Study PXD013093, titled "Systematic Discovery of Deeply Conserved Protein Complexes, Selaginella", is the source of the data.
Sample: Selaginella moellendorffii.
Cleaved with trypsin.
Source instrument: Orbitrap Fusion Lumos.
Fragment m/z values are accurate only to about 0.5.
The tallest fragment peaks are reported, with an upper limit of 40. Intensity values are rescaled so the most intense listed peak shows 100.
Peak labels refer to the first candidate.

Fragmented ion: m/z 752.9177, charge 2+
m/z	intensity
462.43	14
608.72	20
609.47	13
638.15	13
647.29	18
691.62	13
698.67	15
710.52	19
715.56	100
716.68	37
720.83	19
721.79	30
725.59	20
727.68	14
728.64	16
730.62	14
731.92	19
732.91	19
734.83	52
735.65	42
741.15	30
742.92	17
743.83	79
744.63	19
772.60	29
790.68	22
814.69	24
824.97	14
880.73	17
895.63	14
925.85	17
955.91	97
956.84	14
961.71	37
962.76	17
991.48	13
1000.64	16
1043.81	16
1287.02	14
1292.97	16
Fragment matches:
715.56 y7+
743.83 precursor-H2O++
961.71 y9+
716.68 y7+ isotope
772.60 b7-H2O+
814.69 y8+
790.68 b7+
647.29 y12++
962.76 y9+ isotope
1043.81 b10+
1292.97 y12+
462.43 y4+
638.15 y12-H2O++
691.62 b6+
Candidate sequences:
1) VLTTEFVPGVSIDK, 0.90
Mods: none
Molecular formula: C69H113N15O22
Calculated mass: 1503.8185 Da
Precursor error: +1.6 ppm
Backbone bonds with an ion: 5 of 13
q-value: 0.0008
Neutral mass: 1503.821 Da
Order not shown by the fragments: V1-L2, T3-E5, P8-V10, S11-K14